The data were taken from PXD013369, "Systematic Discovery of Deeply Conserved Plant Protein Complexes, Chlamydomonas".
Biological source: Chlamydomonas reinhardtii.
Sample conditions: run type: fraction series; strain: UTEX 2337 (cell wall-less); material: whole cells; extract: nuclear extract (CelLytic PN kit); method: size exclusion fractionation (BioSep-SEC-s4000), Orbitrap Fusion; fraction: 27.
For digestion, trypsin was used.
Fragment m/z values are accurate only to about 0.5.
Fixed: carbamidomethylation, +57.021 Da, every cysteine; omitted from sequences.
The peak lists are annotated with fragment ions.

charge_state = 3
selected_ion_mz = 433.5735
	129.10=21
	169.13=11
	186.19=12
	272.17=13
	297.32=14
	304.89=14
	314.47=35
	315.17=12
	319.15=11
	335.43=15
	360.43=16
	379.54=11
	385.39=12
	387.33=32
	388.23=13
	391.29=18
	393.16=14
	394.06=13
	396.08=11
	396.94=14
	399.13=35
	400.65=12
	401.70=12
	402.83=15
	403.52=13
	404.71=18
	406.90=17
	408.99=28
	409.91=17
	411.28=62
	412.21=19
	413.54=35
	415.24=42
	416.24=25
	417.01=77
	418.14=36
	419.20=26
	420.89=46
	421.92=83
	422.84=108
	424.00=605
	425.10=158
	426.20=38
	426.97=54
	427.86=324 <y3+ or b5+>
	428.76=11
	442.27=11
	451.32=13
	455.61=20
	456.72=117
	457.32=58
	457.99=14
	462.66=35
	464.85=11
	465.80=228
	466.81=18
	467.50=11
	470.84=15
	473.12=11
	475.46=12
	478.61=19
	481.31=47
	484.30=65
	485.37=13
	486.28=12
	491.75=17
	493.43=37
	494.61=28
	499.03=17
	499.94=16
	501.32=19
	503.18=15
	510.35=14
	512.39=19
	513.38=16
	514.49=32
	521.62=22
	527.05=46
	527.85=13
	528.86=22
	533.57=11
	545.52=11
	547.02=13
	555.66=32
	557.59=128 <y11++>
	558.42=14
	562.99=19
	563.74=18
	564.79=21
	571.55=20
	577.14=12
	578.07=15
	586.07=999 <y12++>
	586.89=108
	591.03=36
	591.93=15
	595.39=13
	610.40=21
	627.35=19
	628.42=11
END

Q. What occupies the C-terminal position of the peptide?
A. Arginine (R)

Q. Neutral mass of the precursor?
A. 1297.699 Da, obtained as 3 × (m/z − 1.00728).

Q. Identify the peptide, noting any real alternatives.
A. KGGANPFGAARPR, probability 0.98